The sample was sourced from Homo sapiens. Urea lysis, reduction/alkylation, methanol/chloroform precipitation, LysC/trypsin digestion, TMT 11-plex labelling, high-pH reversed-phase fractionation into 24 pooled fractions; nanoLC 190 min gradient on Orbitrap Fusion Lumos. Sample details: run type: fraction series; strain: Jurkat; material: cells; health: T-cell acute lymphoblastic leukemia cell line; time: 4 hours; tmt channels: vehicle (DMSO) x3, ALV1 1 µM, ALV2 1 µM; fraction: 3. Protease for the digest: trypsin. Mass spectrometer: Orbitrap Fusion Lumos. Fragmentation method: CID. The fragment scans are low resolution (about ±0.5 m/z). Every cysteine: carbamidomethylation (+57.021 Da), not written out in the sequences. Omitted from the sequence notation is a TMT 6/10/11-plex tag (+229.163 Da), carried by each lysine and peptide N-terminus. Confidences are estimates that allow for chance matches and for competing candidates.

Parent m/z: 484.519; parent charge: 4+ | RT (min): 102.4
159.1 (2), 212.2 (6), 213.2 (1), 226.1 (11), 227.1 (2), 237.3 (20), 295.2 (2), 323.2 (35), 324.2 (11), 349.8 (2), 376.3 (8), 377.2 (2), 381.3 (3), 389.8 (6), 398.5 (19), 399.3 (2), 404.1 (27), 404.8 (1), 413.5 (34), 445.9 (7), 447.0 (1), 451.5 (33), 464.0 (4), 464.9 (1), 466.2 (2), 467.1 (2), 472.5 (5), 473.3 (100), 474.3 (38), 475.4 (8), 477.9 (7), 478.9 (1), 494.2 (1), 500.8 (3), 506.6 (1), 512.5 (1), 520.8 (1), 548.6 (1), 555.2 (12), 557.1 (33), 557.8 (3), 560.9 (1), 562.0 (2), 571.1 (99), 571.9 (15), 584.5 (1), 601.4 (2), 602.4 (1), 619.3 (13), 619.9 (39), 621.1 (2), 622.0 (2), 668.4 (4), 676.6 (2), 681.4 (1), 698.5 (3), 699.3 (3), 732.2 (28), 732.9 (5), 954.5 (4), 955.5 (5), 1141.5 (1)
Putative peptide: HVPEDFWPPQPK
How sure: 0.99
Modifications: only the fixed ones
Elemental formula: C87[13C]8H137N19[15N]2O22
Calculated monoisotopic mass: 1934.0456 Da
Share of listed intensity explained: 54%
Backbone bonds with an ion: 6 of 11
Protein's organism: Homo sapiens
Measured neutral mass: 1934.047 Da
Order not fixed by the main ion series: H1-D5, P9-Q10
Annotated peaks:
159.1 2 imm(W)
212.2 6 n/a
213.2 1 n/a
226.1 11 n/a
227.1 2 n/a
237.3 20 y2^2
295.2 2 n/a
323.2 35 n/a
324.2 11 n/a
349.8 2 y4^2
376.3 8 y1
377.2 2 y1 iso1
381.3 3 n/a
389.8 6 n/a
398.5 19 y5^2
399.3 2 n/a
404.1 27 b5^2
404.8 1 n/a
413.5 34 n/a
445.9 7 n/a
447.0 1 n/a
451.5 33 n/a
464.0 4 n/a
464.9 1 n/a
466.2 2 n/a
467.1 2 n/a
472.5 5 n/a
473.3 100 y2
474.3 38 y2 iso1
475.4 8 n/a
477.9 7 b6^2
478.9 1 n/a
494.2 1 n/a
500.8 3 n/a
506.6 1 n/a
512.5 1 n/a
520.8 1 n/a
548.6 1 n/a
555.2 12 n/a
557.1 33 n/a
557.8 3 n/a
560.9 1 n/a
562.0 2 b7-H2O^2
571.1 99 b7^2
571.9 15 n/a
584.5 1 n/a
601.4 2 n/a
602.4 1 n/a
619.3 13 b8^2
619.9 39 n/a
621.1 2 n/a
622.0 2 n/a
668.4 4 n/a
676.6 2 n/a
681.4 1 n/a
698.5 3 y4
699.3 3 n/a
732.2 28 b10^2
732.9 5 n/a
954.5 4 b6
955.5 5 n/a
1141.5 1 n/a